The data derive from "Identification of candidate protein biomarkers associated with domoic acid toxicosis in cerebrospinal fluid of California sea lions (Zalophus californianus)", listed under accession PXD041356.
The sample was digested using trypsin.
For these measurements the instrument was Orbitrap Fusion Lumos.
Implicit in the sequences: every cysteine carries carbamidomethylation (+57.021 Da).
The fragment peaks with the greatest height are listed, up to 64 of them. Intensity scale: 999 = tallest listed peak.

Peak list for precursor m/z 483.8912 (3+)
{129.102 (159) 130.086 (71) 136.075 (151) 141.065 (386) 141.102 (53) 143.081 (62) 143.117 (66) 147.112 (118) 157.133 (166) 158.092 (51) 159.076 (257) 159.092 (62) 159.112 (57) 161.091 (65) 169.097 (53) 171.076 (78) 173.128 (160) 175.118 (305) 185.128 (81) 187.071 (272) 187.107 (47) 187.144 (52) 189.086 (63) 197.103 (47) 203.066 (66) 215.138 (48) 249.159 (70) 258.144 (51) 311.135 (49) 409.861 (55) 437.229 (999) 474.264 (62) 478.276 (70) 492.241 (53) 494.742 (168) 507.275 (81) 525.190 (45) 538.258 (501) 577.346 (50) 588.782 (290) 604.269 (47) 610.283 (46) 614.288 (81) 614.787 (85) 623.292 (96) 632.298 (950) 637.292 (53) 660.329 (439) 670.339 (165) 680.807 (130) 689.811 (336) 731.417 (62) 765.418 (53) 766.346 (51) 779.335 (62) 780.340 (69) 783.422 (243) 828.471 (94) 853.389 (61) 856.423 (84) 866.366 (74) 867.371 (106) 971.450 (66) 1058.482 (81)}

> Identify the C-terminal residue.
The residue is arginine (R).

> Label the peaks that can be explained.
175.12 -> y1 +R, 492.24 -> y3 +WM, 660.33 -> y5 +PA, 437.23 -> y7++ +GR, 494.74 -> y8++ +D, 538.26 -> y9++ +S, 588.78 -> y10++ +T, 632.30 -> y11++ +S, 689.81 -> y12++ +D, 187.07 -> b2 +AD, 158.09 -> y1-NH3, 856.42 -> y7-NH3, 971.45 -> y8-NH3, 1058.48 -> y9-NH3, 623.29 -> y11-H2O++, 680.81 -> y12-H2O++, 159.08 -> a2, 141.10 -> PA-CO internal, 161.09 -> ST-CO internal, 169.10 -> PA internal, 171.08 -> ST-H2O internal, 189.09 -> ST internal, 203.07 -> DS internal, 159.09 -> Imm-W

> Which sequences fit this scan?
ADSTSDGRPAWMR, probability 99%